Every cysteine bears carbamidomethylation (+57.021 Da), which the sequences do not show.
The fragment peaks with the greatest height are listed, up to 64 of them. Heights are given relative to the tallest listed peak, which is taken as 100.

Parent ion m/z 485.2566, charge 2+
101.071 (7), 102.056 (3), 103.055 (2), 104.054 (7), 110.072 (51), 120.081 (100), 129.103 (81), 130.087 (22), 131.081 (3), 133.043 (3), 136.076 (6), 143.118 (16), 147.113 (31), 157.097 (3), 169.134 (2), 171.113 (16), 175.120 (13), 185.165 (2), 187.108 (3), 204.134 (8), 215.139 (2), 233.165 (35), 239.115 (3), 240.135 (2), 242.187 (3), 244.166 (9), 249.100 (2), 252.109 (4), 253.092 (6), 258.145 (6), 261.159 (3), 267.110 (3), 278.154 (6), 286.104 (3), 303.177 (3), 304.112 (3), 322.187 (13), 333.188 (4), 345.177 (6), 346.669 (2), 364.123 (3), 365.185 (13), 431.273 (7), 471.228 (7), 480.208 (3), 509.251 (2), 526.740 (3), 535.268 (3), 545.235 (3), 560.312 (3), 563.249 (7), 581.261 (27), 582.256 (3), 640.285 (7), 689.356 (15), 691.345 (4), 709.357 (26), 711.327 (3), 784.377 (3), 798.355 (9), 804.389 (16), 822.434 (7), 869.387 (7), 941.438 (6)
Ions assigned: 147.113: y(1)+ +K, 278.154: y(2)+ +M, 365.185: y(3)+ +S, 480.208: y(4)+ +D, 581.261: y(5)+ +T, 709.357: y(6)+ +K, 822.434: y(7)+ +L, 261.159: b(2)+ +FL, 129.103: y(1)-H2O+, 130.087: y(1)-NH3+, 563.249: y(5)-H2O+, 691.345: y(6)-H2O+, 346.669: y(6)-NH3++, 233.165: a(2)+, 242.187: LK internal, 286.104: TDS-H2O internal, 304.112: TDS internal, 345.177: KTD internal, 104.054: immonium M, 120.081: immonium F
Match: FLKTDSMK (confidence 0.99)
PTMs: none
Theoretical neutral mass: 968.5001 Da
Bond coverage: 7 of 7
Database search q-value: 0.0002
Source protein: ATP-dependent RNA helicase eIF4A (tif-1, Q7RV88)
Protein positions: 161-168

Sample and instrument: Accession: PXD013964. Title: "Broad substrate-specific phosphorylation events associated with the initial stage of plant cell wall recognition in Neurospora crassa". The material is from Neurospora crassa. Sample details: strain: FGSC 2489; genotype: wild type; medium: Vogel's salts, pre-grown on 2% sucrose; treatment: D-galacturonic acid + L-rhamnose; dose: 1 mM each; time: 2 minute. The digestion used trypsin. Spectrometer: Q Exactive.